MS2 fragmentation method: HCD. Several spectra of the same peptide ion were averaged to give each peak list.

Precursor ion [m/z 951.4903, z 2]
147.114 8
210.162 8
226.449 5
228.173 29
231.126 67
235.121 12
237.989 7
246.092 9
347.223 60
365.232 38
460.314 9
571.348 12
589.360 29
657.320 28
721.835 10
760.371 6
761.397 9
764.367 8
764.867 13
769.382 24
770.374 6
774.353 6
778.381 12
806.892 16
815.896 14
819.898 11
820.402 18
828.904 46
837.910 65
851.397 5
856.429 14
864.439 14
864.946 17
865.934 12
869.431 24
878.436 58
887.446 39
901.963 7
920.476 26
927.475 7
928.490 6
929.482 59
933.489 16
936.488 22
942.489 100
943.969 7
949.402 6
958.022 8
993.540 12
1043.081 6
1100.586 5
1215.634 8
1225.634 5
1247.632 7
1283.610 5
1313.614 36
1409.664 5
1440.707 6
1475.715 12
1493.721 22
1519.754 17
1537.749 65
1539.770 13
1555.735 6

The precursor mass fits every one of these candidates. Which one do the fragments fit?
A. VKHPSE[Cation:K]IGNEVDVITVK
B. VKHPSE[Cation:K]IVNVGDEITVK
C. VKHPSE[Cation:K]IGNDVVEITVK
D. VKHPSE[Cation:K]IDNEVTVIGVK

The answer is B.

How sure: 99%
Identified fragments:
147.11: y1
210.16: b2-H2O
228.17: b2
235.12: internal HP
347.22: y3
365.23: b3
460.31: y4
571.35: y5-H2O
589.36: y5
657.32: b12 2+
721.84: b13 2+
760.37: y14-H2O 2+
761.40: y7
769.38: y14 2+
778.38: b14 2+
819.90: b15-H2O 2+
820.40: b15-NH3 2+
828.90: b15 2+
837.91: y15 2+
869.43: b16-H2O 2+
878.44: b16 2+
901.96: y16 2+
928.49: b8
942.49: prec-H2O 2+
1313.61: b12
1440.71: y13
1519.75: y14-H2O
1537.75: y14
1555.74: b14